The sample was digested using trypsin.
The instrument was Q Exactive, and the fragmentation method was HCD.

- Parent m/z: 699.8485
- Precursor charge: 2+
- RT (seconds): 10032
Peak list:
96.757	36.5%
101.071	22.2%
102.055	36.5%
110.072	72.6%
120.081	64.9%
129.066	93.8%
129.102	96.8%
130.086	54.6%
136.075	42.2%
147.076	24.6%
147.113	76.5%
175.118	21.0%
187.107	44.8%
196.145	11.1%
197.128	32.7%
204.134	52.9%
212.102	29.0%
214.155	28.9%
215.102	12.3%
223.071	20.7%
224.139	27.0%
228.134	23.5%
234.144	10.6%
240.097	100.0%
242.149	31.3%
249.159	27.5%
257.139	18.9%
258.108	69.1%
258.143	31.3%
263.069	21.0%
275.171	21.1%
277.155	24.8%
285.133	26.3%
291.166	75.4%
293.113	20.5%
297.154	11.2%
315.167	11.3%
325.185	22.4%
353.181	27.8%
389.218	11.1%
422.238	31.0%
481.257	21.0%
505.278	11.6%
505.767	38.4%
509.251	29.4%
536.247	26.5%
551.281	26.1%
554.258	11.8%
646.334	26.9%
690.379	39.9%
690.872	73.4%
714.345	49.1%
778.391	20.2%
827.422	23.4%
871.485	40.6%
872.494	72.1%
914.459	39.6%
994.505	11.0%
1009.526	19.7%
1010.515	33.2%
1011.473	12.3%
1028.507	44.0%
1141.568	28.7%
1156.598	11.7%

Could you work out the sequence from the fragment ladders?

The precursor's neutral mass is 1397.682 Da, given m/z 699.8485 and charge 2+.

Beginning at water plus a proton (19.018), read the y ions from the C-terminus:
y1 147.113: +128.095 = K
y2 275.171: +128.058 = Q
y3 422.238: +147.067 = F
y4 551.281: +129.043 = E
y5 714.345: +163.064 = Y
y6 827.422: +113.077 = L/I
y7 914.459: +87.037 = S
y8 1028.507: +114.048 = N
MH+ exceeds the last y ion by 370.18, corresponding to a gap, not read here

From these steps alone: [370.18 Da]NSLYEFQK. I and L are not distinguished.

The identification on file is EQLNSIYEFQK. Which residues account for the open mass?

370.18 Da is EQL, whose residues add up to 370.185.
The whole peptide comes to 1397.683 Da, against 1397.682 measured.

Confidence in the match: 99%
Assignments: [(101.071, "imm Q"), (102.055, "a(1)"), (120.081, "imm F"), (129.102, "y(1)-H2O"), (130.086, "y(1)-NH3"), (136.075, "imm Y"), (147.113, "y(1)"), (240.097, "b(2)-H2O"), (258.108, "b(2)"), (258.143, "y(2)-NH3"), (275.171, "y(2)"), (297.154, "internal-LNS-H2O"), (315.167, "internal-LNS"), (353.181, "b(3)-H2O"), (422.238, "y(3)"), (551.281, "y(4)"), (554.258, "b(5)-H2O"), (714.345, "y(5)"), (827.422, "y(6)"), (914.459, "y(7)"), (1011.473, "y(8)-NH3"), (1028.507, "y(8)")]